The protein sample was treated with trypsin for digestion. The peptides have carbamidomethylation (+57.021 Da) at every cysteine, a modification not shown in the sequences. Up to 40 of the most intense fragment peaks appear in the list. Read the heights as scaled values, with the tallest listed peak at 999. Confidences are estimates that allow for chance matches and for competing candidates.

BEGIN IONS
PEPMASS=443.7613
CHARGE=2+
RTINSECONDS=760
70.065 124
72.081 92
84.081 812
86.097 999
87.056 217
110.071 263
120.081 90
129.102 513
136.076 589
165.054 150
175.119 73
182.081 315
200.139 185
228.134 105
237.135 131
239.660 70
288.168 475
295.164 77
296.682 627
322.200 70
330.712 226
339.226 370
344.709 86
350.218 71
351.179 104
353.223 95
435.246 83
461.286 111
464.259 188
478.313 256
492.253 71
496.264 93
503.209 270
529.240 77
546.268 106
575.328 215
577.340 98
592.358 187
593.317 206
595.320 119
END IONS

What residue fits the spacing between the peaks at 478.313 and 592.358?
The gap comes to 114.045. The residue that fits is asparagine (N), residue mass 114.043.

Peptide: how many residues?
Residues: 7.

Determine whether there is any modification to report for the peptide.
Modifications to report: none.

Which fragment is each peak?
72.081 [V immonium]; 84.081 [K-NH3 immonium]; 86.097 [L/I immonium]; 87.056 [N immonium]; 110.071 [H immonium]; 136.076 [Y immonium]; 182.081 [y1]; 200.139 [internal NL-CO]; 228.134 [internal NL]; 237.135 [internal VH]; 239.660 [b4++]; 288.168 [b5-NH3++]; 295.164 [y2]; 296.682 [b5++]; 344.709 [b6-NH3++]; 350.218 [internal LVH]; 351.179 [internal VHN]; 353.223 [b6++]; 435.246 [precursor-NH3++]; 461.286 [b4-NH3]; 464.259 [internal LVHN]; 478.313 [b4]; 529.240 [y4-NH3]; 546.268 [y4]; 575.328 [b5-NH3]; 592.358 [b5]

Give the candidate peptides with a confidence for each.
  KLVHNLY (prob. 90%)